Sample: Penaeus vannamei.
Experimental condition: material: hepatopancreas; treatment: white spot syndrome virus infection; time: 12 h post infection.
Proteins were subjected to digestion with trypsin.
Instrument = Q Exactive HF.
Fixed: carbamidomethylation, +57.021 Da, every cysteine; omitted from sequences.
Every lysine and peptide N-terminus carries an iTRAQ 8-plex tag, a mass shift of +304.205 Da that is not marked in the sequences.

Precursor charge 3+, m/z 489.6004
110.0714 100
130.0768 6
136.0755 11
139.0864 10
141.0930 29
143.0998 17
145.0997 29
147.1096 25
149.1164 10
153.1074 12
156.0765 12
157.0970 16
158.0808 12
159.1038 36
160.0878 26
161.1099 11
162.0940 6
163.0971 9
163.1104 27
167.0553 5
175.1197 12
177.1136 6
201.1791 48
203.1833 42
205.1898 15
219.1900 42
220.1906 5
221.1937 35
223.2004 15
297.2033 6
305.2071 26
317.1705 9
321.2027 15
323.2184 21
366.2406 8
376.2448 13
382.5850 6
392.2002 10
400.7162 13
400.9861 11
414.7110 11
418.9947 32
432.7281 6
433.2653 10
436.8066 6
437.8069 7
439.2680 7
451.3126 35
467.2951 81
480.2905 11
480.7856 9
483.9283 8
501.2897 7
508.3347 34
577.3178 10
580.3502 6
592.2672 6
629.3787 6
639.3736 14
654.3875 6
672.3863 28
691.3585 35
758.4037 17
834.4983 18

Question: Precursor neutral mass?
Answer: 1465.779 Da; that is (m/z − 1.00728) times 3.

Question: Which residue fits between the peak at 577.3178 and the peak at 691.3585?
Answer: Peak-to-peak difference 114.0407; matches asparagine (N), residue mass 114.0429.

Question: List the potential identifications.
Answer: ASNNHMGK
Assignment confidence: 0.99
Lower-ranked matches: n/a

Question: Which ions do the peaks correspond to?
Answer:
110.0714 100 imm(H)
130.0768 6 unknown
136.0755 11 unknown
139.0864 10 unknown
141.0930 29 unknown
143.0998 17 unknown
145.0997 29 unknown
147.1096 25 unknown
149.1164 10 unknown
153.1074 12 unknown
156.0765 12 unknown
157.0970 16 unknown
158.0808 12 unknown
159.1038 36 unknown
160.0878 26 unknown
161.1099 11 unknown
162.0940 6 unknown
163.0971 9 unknown
163.1104 27 unknown
167.0553 5 unknown
175.1197 12 unknown
177.1136 6 unknown
201.1791 48 unknown
203.1833 42 unknown
205.1898 15 unknown
219.1900 42 unknown
220.1906 5 unknown
221.1937 35 unknown
223.2004 15 unknown
297.2033 6 unknown
305.2071 26 tag ion
317.1705 9 unknown
321.2027 15 unknown
323.2184 21 unknown
366.2406 8 unknown
376.2448 13 b1
382.5850 6 unknown
392.2002 10 unknown
400.7162 13 unknown
400.9861 11 unknown
414.7110 11 b5(2+)
418.9947 32 unknown
432.7281 6 unknown
433.2653 10 unknown
436.8066 6 unknown
437.8069 7 unknown
439.2680 7 unknown
451.3126 35 y1
467.2951 81 unknown
480.2905 11 unknown
480.7856 9 unknown
483.9283 8 precursor-17(3+)
501.2897 7 unknown
508.3347 34 y2
577.3178 10 b3
580.3502 6 unknown
592.2672 6 unknown
629.3787 6 unknown
639.3736 14 y3
654.3875 6 unknown
672.3863 28 unknown
691.3585 35 b4
758.4037 17 unknown
834.4983 18 unknown